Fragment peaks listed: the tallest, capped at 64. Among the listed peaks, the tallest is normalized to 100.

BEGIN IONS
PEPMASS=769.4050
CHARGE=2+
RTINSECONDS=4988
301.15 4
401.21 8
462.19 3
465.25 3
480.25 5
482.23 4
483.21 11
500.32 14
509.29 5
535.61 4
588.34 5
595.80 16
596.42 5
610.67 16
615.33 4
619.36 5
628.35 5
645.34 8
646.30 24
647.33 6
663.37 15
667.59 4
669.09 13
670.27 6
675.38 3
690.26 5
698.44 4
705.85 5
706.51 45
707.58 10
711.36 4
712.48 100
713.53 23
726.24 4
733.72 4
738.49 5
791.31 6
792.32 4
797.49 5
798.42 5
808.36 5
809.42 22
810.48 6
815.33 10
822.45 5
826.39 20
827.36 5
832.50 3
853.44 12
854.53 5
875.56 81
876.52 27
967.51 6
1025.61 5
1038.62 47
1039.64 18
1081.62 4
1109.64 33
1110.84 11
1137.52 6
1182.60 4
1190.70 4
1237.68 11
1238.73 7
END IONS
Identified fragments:
| m/z | ion |
|---|---|
| 615.33 | y5 |
| 712.48 | y6 +P |
| 875.56 | y7 +Y |
| 1038.62 | y8 +Y |
| 1109.64 | y9 +A |
| 1237.68 | y10 +Q |
| 619.36 | y10 2+ |
| 669.09 | y11 2+ +V |
| 301.15 | b3 +SNV |
| 663.37 | b6 +QAY |
| 826.39 | b7 +Y |
| 1137.52 | b10 +PDV |
| 482.23 | b5-H2O |
| 483.21 | b5-NH3 |
| 645.34 | b6-H2O |
| 646.30 | b6-NH3 |
| 808.36 | b7-H2O |
| 809.42 | b7-NH3 |
| 798.42 | a7 |
| 500.32 | b5 or y4 |
| 647.33 | b6-NH3 M+1 |
| 713.53 | y6 M+1 |
| 810.48 | b7-NH3 M+1 |
| 827.36 | b7 M+1 |
| 876.52 | y7 M+1 |
| 1039.64 | y8 M+1 |
| 1238.73 | y10 M+1 |
Match: SNVQAYYPDVLIR (secure)
PTMs: none; Chemical formula: C70H108N18O21; Monoisotopic mass: 1536.7936 Da; Precursor error: +1.2 ppm; Matched intensity: 67%; Bond coverage: 8 of 12; Precursor neutral mass: 1536.795 Da

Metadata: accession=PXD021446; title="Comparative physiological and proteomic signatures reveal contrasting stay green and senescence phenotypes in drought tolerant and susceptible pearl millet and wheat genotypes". Species in the dataset: Triticum aestivum and [Pennisetum] glaucum subsp. monodii. Sample details: extract: total protein, SDS-PAGE pre-fractionated, in-gel tryptic digest. The enzyme used for digestion was trypsin. Instrument = LTQ Orbitrap Elite; fragmentation = CID. Fragments were measured at unit resolution, so match them within 0.5 m/z.